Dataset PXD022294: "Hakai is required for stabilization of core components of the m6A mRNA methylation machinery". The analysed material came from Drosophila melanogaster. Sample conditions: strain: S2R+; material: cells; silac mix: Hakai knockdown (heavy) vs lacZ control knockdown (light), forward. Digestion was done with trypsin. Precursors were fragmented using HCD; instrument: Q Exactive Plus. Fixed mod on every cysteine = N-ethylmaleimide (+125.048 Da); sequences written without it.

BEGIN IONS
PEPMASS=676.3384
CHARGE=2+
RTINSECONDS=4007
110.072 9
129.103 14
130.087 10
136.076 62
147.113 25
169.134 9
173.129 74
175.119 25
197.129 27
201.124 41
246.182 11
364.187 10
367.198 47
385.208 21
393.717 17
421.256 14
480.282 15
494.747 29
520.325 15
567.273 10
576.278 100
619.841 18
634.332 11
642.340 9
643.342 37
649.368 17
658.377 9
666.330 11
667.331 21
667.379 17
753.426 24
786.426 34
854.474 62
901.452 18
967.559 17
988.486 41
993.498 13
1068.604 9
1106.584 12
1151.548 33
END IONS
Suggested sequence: SLYSDHEVFVR
Estimated confidence: firm
Modified residues: none
Matched intensity: 57%
Bonds covered: 8 of 10
Species: Drosophila melanogaster
Precursor neutral mass: 1350.662 Da
Residues whose order the peaks leave open: S1-L2, F9-V10
Peak assignments: 175.119 (y1 +R), 421.256 (y3 +FV), 520.325 (y4 +V), 649.368 (y5 +E), 786.426 (y6 +H), 393.717 (y6(2+)), 901.452 (y7 +D), 988.486 (y8 +S), 494.747 (y8(2+)), 1151.548 (y9 +Y), 576.278 (y9(2+)), 201.124 (b2 +SL), 364.187 (b3 +Y), 567.273 (y9-18(2+)), 173.129 (a2), 667.331 (p-18(2+)), 110.072 (H immonium), 136.076 (Y immonium)